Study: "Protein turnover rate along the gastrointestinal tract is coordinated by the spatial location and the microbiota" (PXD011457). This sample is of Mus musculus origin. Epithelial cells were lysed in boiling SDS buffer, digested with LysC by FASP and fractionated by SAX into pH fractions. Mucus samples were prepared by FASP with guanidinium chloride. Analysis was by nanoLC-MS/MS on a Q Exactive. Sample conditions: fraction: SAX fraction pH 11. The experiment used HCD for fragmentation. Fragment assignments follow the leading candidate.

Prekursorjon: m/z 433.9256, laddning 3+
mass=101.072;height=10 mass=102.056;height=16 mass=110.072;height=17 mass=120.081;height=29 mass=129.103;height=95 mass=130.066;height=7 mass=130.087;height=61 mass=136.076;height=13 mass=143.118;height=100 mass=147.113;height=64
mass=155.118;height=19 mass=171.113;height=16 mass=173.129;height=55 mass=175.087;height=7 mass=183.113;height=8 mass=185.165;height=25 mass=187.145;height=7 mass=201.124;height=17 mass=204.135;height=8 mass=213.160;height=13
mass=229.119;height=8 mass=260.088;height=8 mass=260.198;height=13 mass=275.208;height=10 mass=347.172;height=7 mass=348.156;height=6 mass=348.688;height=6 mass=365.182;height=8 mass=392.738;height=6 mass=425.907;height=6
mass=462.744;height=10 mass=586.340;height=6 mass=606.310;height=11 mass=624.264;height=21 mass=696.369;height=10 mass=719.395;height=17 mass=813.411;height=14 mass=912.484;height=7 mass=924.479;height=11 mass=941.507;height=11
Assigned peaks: 147.113 y1 +K | 260.198 y2 +L | 586.340 y10++ | 941.507 b8 | 129.103 y1-H2O | 130.087 y1-NH3 | 696.369 b6-NH3 | 348.688 b6-NH3++ | 924.479 b8-NH3 | 462.744 b8-NH3++ | 102.056 imm. E
First choice: KIREGEVEVLK (prob. 90%)
Mods: none; Elemental formula: C57H102N16O18; Mass error: -0.6 ppm; From protein: Caveolae-associated protein 1 (Cavin1, O54724); Taxon: Mus musculus; Precursor neutral mass: 1298.755 Da